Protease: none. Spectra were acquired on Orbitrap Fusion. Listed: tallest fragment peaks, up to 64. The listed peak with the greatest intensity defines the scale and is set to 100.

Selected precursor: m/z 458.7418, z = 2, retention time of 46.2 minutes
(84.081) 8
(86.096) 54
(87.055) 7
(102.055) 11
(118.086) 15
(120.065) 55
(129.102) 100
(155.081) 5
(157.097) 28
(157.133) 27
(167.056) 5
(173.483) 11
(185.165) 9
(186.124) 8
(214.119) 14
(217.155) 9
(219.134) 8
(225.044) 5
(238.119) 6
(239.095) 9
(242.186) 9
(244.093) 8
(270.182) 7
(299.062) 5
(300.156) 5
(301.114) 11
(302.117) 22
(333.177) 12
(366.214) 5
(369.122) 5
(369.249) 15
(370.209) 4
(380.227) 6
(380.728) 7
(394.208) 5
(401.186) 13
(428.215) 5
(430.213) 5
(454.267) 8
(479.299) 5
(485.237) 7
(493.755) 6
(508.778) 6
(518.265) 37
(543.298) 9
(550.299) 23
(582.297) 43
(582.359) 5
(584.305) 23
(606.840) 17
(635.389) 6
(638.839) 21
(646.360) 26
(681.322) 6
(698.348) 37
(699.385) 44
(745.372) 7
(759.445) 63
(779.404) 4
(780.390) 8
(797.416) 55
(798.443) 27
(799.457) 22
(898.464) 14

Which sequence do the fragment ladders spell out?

Precursor at m/z 458.7418 and 2+, hence neutral mass 915.469 Da.

The y-ion series, read from the C-terminus, with a start of 19.018 (water plus a proton):
y1 120.065: +101.047 = T
y2 219.134: +99.069 = V
y3 333.177: +114.043 = N
Step from the last y ion to MH+: 583.30 = a gap (residues unknown)

b series, reading in from the N-terminus, initial value a proton (1.007):
b? 300.156: +299.149 = a gap (could be L/I + W, in either order)
b? 428.215: +128.059 = Q
b? 485.237: +57.022 = G
b? 584.305: +99.068 = V
b? 698.348: +114.043 = N
b? 797.416: +99.068 = V
From: last b ion; to: whole peptide (MH+ - H2O); difference: 101.05 = T

Together the steps give (299.149 Da)QGVNVT, with each open stretch written as its mass.

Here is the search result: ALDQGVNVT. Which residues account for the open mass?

299.149 = ALD (calculated 299.148)
Whole peptide: calculated 915.466 Da, measured 915.469.

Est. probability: 0.99
Fragment matches: 797.416 (b8+); 120.065 (y1+); 86.096 (imm(L/I)); 698.348 (b7+); 157.133 (a2+); 584.305 (b6+); 333.177 (y3+); 102.055 (y1-H2O+); 301.114 (int. DQG); 780.390 (b8-NH3+); 219.134 (y2+); 87.055 (imm(N)); 485.237 (b5+); 681.322 (b7-NH3+); 300.156 (b3+); 428.215 (b4+); 779.404 (b8-H2O+); 370.209 (int. GVNV)
Another precursor seems to contribute: GVLKPGM[+15.9949]VV [z=2] - 118.086 (y1+); 157.097 (b2+); 217.155 (y2+); 270.182 (b3+); 518.265 (y5+); 646.360 (y6+); 699.385 (b7+); 759.445 (y7+)